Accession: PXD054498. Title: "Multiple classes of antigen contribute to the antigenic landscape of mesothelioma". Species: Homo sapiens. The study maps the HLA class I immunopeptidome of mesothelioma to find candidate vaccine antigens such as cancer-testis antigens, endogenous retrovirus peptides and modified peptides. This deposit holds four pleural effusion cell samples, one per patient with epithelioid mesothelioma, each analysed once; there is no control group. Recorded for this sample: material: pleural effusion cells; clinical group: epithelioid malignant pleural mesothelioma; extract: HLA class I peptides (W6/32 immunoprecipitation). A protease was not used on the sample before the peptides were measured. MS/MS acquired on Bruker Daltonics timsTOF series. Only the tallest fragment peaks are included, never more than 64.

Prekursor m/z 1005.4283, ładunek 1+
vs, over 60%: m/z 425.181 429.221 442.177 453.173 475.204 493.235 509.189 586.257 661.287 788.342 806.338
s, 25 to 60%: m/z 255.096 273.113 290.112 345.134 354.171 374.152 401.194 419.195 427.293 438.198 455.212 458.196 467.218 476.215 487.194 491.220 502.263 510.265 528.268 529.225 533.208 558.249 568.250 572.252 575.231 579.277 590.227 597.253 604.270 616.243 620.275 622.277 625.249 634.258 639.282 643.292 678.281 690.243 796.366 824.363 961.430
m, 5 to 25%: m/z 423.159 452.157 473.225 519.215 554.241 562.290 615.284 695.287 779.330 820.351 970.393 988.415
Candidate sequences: {"GQSVTMGYY": "confident, 99%"}
Molecular formula: C44H64N10O15S; Calculated mass: 1004.4273 Da; Cleavages seen: 7 of 8; Observed mass: 1004.421 Da; Stretches of unproven order: G1-Q2
Explained peaks: 273.113 b3, 290.112 internal TMG, 345.134 y2, 354.171 b4-H2O, 419.195 internal SVTM, 453.173 internal TMGY, 455.212 b5-H2O, 473.225 b5, 533.208 y4, 586.257 b6-H2O, 604.270 b6, 616.243 y5-H2O, 634.258 y5, 643.292 b7-H2O, 661.287 b7, 796.366 a8, 806.338 b8-H2O, 820.351 y7, 824.363 b8, 988.415 prec-NH3